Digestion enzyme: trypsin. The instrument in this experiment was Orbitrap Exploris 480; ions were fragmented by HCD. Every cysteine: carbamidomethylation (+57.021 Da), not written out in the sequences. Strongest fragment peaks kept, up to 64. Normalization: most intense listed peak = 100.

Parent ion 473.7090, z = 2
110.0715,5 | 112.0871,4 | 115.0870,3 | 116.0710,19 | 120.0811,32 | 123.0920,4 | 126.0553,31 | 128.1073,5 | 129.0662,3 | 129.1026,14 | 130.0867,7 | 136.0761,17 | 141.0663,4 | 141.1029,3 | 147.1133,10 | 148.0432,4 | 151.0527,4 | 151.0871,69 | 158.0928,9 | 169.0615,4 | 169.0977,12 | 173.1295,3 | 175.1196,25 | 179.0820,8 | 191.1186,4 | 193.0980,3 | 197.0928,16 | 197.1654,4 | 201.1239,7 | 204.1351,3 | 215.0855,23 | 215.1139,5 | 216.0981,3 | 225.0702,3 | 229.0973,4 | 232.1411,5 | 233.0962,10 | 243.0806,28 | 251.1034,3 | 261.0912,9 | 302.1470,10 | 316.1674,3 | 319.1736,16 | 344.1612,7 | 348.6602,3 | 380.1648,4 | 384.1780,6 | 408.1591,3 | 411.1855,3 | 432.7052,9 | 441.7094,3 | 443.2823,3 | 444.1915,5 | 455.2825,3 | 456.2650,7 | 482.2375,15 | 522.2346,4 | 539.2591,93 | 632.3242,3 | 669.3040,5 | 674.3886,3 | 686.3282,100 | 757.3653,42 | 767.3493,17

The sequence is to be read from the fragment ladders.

The precursor ion (m/z 473.7090, charge 2+) has a neutral mass of 945.403 Da.

Here is the y series, read from the C-terminus and starting from water plus a proton (19.018):
y1 175.1196: +156.1018 = R
y2 232.1411: +57.0215 = G
y3 319.1736: +87.0325 = S
y4 482.2375: +163.0639 = Y
y5 539.2591: +57.0216 = G
y6 686.3282: +147.0691 = F
y7 757.3653: +71.0371 = A
Difference between MH+ and the last y ion: 189.05 = M(+15.99) with the terminal +42.01

b ions in order from the N-terminus, measured from a proton (1.007):
b2 261.0912: +260.0839 = a gap that fits E + M (order open)
b3 408.1591: +147.0679 = F

Spectrum assigned to [Acetyl]-M[Oxidation]AFGYSGR (calc. 945.401 Da).

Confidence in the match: probable
Matched peaks: 112.0871 (imm(R-NH3)) | 120.0811 (imm(F)) | 136.0761 (imm(Y)) | 158.0928 (y1-NH3) | 175.1196 (y1) | 197.0928 (b2-CH4SO) | 215.1139 (y2-NH3) | 232.1411 (y2) | 233.0962 (a2) | 243.0806 (b2-H2O) | 251.1034 (internal-YS) | 261.0912 (b2) | 302.1470 (y3-NH3) | 319.1736 (y3) | 344.1612 (b3-CH4SO) | 380.1648 (a3) | 408.1591 (b3) | 441.7094 (precursor-CH4SO^2+) | 482.2375 (y4) | 522.2346 (y5-NH3) | 539.2591 (y5) | 669.3040 (y6-NH3) | 686.3282 (y6) | 757.3653 (y7)